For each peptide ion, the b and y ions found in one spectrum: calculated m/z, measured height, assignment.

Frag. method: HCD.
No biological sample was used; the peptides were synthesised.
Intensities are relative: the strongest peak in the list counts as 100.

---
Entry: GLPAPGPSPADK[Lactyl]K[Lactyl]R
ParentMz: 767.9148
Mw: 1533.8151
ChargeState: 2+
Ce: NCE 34
mzs: [171.113,175.119,268.166,339.203,375.235,473.254,521.780,550.291,575.351,598.817,634.336,682.862,690.378,761.415,858.468,945.500,1042.553,1099.574,1196.627,1267.664,1364.717]
intensities: [4,10,16,2,1,2,18,7,10,100,7,7,3,2,31,7,16,20,68,7,3]
ion: ["b2","y1","b3","b4","y2","y7(2+)","y8(2+)","y9(2+)","y3","y10(2+)","y11(2+)","y12(2+)","y4","y5","y6","y7","y8","y9","y10","y11","y12"]

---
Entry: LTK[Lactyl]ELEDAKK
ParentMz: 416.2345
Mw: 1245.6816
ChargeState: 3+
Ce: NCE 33
mzs: [147.113,173.626,215.139,231.140,272.652,275.208,346.245,352.203,415.255,461.272,516.782,544.298,567.306,590.314,657.382,703.398,832.441,1032.557]
intensities: [100,17,52,4,2,35,41,3,17,48,16,36,7,37,3,38,45,6]
ion: ["y1","y3(2+)","b2","y4(2+)","b4(2+)","y2","y3","y6(2+)","b3","y4","y8(2+)","b4","y9(2+)","y5","b5","y6","y7","y8"]

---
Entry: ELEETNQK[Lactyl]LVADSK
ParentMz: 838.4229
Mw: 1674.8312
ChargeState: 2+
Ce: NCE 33
mzs: [147.113,234.145,243.134,349.172,372.177,420.209,519.277,632.361,832.477,960.536,1074.579,1175.627,1304.669,1433.712]
intensities: [25,97,35,43,15,100,51,64,51,21,40,42,20,19]
ion: ["y1","y2","b2","y3","b3","y4","y5","y6","y7","y8","y9","y10","y11","y12"]

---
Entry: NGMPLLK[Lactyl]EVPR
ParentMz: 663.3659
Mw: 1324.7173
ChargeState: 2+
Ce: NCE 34
mzs: [172.072,175.119,272.172,303.112,350.703,371.240,407.245,463.787,500.283,512.313,577.834,700.399,813.483,826.449,926.567,1023.620,1154.660]
intensities: [24,7,9,20,1,5,2,1,7,16,1,13,19,1,10,100,1]
ion: ["b2","y1","y2","b3","y5(2+)","y3","y6(2+)","y7(2+)","y4","y8(2+)","y9(2+)","y5","y6","b7","y7","y8","y9"]

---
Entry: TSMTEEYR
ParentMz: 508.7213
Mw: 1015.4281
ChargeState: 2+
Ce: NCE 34
mzs: [175.119,189.087,320.127,338.182,349.161,414.681,467.225,596.267,697.315,828.356,915.388]
intensities: [28,28,2,32,1,1,20,35,100,80,30]
ion: ["y1","b2","b3","y2","y5(2+)","y6(2+)","y3","y4","y5","y6","y7"]

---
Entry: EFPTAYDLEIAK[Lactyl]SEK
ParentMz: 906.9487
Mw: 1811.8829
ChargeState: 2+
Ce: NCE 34
mzs: [147.113,276.155,277.118,363.187,374.171,475.219,546.256,563.304,634.341,747.425,768.893,876.467,989.551,1104.578,1267.642,1338.679,1439.726,1450.710,1536.779]
intensities: [29,13,30,65,5,4,7,76,100,62,22,69,72,94,89,82,40,14,26]
ion: ["y1","y2","b2","y3","b3","b4","b5","y4","y5","y6","y13(2+)","y7","y8","y9","y10","y11","y12","b12","y13"]

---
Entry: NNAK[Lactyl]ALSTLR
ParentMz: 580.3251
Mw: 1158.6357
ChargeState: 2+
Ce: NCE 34
mzs: [175.119,229.093,288.203,300.130,386.203,389.251,430.764,466.282,476.283,500.246,571.283,589.367,660.404,860.520,872.447,931.557,1045.600]
intensities: [14,41,4,27,4,8,3,1,32,3,2,43,100,66,1,50,1]
ion: ["y1","b2","y2","b3","b7(2+)","y3","y7(2+)","y8(2+)","y4","b4","b5","y5","y6","y7","b8","y8","y9"]

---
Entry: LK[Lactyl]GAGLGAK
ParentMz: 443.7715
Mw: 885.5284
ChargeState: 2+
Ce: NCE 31
mzs: [147.113,218.150,275.171,314.207,371.229,387.229,388.255,442.266,445.277,499.287,516.314,573.336,773.452]
intensities: [14,4,10,18,7,16,2,4,8,1,9,100,26]
ion: ["y1","y2","y3","b2","b3","y8(2+)","y4","b4","y5","b5","y6","y7","y8"]

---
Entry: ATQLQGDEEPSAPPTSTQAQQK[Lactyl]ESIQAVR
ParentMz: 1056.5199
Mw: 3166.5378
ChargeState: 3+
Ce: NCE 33
mzs: [175.119,274.187,301.151,345.224,414.235,473.283,673.399,714.342,802.442,823.429,843.384,971.005,972.427,1002.558,1130.616,1227.549,1258.675,1329.712,1457.771,1558.818,1843.951]
intensities: [37,7,9,10,9,16,20,5,25,4,5,100,5,16,16,7,17,20,6,5,4]
ion: ["y1","y2","b3","y3","b4","y4","y6","b7","y7","y14(2+)","b8","y17(2+)","b9","y8","y9","b12","y10","y11","y12","y13","y16"]